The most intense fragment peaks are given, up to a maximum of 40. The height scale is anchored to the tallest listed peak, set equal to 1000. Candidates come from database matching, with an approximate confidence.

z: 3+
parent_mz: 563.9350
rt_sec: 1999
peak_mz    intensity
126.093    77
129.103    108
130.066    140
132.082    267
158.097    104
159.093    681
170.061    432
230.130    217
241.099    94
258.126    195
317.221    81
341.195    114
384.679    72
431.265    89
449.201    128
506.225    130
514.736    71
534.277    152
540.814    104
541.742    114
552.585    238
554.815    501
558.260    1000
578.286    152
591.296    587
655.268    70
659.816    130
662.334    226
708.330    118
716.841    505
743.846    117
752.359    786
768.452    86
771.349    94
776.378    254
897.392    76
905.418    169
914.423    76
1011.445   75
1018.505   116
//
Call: WANYHLENAGC[+57.0215]NKI (near certain, 99%)
Elemental formula: C74H108N22O22S
Monoisotopic mass: 1688.7729 Da
Matched intensity: 71%
Bond coverage: 10 of 13
Source protein: Plastin-2 (LCP1, P13796)
Species: Homo sapiens
Residues the ladder does not order: C11-I14
Explained peaks: y4 (534.277), y5 (591.296), y6 (662.334), y7 (776.378), y8 (905.418), y9 (1018.505), y10++ (578.286), y11++ (659.816), y12++ (716.841), y13++ (752.359), b2 (258.126), b7 (914.423), b8++ (514.736), y12-NH3++ (708.330), y13-NH3++ (743.846), b5-NH3 (655.268), b6-NH3++ (384.679), b7-NH3 (897.392), b7-NH3++ (449.201), b8-NH3 (1011.445), b8-NH3++ (506.225), b9-NH3++ (541.742), a2 (230.130), precursor-NH3+++ (558.260), immonium W (159.093)

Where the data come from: Taxonomy: Homo sapiens. Note that fragmentation was by HCD.